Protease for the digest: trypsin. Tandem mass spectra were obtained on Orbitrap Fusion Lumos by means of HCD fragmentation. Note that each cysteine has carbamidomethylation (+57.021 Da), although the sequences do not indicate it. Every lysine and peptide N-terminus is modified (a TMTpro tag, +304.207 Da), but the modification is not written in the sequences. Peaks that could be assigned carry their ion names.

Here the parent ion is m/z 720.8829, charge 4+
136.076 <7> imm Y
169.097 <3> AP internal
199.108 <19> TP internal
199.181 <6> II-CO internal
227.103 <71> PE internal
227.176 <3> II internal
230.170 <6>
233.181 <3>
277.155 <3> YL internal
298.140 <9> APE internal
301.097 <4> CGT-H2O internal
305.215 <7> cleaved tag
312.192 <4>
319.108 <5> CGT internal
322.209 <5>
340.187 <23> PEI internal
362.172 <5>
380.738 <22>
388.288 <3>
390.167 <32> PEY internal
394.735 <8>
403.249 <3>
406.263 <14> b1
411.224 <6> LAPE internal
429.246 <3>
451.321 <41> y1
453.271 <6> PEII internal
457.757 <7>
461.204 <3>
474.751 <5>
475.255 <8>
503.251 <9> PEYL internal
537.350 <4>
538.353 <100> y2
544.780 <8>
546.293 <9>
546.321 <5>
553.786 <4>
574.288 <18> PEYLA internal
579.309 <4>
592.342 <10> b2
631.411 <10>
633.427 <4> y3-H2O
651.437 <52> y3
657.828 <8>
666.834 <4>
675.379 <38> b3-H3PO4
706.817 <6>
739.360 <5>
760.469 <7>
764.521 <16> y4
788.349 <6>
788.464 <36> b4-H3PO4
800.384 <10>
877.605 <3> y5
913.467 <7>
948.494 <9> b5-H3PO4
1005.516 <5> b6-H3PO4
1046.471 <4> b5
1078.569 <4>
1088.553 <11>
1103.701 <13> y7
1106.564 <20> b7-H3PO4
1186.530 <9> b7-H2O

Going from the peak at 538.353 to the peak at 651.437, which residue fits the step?
The observed gap, 113.084, agrees with the residue mass of leucine or isoleucine (L/I), 113.084.

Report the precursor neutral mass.
Subtract 1.00728 from the m/z and multiply the result by 4: 2879.502 Da.

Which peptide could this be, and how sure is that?
- TWT(ph)LCGTPEYLAPEIILSK | very strong, 99%

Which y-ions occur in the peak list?
y1, y2, y3, y4, y5 and y7.

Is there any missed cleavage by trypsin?
No missed sites.